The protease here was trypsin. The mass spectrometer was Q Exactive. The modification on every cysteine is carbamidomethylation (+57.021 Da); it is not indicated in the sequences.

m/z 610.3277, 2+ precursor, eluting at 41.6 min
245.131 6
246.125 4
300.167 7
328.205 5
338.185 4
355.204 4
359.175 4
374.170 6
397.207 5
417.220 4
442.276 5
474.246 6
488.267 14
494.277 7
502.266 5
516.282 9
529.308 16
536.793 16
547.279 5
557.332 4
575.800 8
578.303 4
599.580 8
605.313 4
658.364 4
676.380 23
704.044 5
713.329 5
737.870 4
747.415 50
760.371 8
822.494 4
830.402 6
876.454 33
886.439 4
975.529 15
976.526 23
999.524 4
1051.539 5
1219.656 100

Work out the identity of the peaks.
- 245.131: b2
- 397.207: internal PVEA
- 442.276: y4
- 488.267: y9^2+
- 529.308: y5
- 536.793: y10^2+
- 658.364: y6-H2O
- 676.380: y6
- 747.415: y7
- 760.371: b7-H2O
- 876.454: y8
- 975.529: y9

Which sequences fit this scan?
#1 FPVEAFSPLGR (0.99)